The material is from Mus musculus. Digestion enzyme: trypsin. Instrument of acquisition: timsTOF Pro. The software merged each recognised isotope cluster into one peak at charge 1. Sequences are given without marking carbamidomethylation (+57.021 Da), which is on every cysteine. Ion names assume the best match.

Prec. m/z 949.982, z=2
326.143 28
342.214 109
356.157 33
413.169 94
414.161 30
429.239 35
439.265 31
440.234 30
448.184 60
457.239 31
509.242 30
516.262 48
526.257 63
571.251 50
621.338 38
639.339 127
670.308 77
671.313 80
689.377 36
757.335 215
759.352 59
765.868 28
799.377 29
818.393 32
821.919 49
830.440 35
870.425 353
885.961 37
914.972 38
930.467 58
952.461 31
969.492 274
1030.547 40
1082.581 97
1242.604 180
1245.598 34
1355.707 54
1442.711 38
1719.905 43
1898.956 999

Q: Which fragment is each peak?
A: 448.18 is internal SSLC, 457.24 is b6, 526.26 is b7-H2O, 639.34 is b8-H2O, 670.31 is y5, 757.34 is y6, 799.38 is b9-H2O, 821.92 is y14++, 870.43 is y7, 885.96 is y16++, 930.47 is b10, 952.46 is y8-NH3, 969.49 is y8, 1082.58 is y9, 1242.60 is y10, 1355.71 is y11, 1442.71 is y12, 1898.96 is precursor

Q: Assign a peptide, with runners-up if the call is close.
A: AGAGLSSLCLVLSTRPHC
Reliability: firm, 99%

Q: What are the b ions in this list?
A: b6 and b10.

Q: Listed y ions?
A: y5, y6, y7, y8, y9, y10, y11, y12, y14 and y16.

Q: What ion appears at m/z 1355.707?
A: You are looking at y11 at m/z 1355.707, which corresponds to the last 11 residues (LCLVLSTRPHC), charge 1+.